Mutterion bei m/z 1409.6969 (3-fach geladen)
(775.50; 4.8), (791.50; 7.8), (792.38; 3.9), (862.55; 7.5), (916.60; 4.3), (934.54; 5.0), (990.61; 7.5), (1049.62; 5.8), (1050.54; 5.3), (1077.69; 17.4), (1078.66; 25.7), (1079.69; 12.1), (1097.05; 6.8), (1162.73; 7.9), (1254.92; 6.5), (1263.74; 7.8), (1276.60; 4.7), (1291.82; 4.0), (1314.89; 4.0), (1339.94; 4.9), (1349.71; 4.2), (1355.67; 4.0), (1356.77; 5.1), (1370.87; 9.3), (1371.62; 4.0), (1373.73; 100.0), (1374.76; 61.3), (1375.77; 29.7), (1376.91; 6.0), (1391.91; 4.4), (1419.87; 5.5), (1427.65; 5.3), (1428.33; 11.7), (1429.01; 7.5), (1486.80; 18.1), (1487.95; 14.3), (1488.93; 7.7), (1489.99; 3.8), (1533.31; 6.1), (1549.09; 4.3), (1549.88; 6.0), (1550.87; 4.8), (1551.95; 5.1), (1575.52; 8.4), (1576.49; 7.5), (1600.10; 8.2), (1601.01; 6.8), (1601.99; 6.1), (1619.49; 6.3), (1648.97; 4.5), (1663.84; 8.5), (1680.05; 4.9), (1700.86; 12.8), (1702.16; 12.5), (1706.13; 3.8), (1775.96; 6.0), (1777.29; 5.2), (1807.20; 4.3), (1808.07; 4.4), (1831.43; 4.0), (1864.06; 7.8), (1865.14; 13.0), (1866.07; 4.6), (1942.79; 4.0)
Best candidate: RM(ox)NIFDASQPNFLEQLDLSKYTLLPNTAGASTAEEAVR
ID confidence: very likely, 90%
Modifications: oxidation on M2
Molecular formula: C184H292N50O62S
Error: -6.3 ppm
Intensity explained: 47%
Cleavages seen: 10 of 37
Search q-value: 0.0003
From protein: Thiazole synthase (thiG, A0AAX3RIF2)
Taxon: Bacillus subtilis
Precursor neutral mass: 4226.069 Da
Ions assigned:
* 862.55 = y(8)
* 916.60 = y(9)-NH3
* 934.54 = b(8)-NH3
* 990.61 = y(10)
* 1162.73 = y(12)
* 1276.60 = y(13)
* 1314.89 = b(22)++
* 1355.67 = y(14)-H2O
* 1356.77 = y(14)-NH3
* 1373.73 = y(14)
* 1374.76 = y(14) isotope
* 1486.80 = y(15)
* 1487.95 = y(15) isotope
* 1533.31 = b(26)++
* 1600.10 = y(16)
* 1601.01 = y(16) isotope
* 1619.49 = b(28)++
* 1680.05 = b(14)
* 1700.86 = y(17)
* 1864.06 = y(18)

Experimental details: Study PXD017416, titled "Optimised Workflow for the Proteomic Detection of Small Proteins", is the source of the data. Species of origin: Bacillus subtilis subsp. subtilis str. 168. Experimental condition: strain: 168 trp+; material: cells (intracellular proteins); extract: Arg-C digest; method: LTQ Orbitrap Elite, CID. Fragmented by CID. Low-resolution MS/MS; allow 0.5 m/z on fragment masses.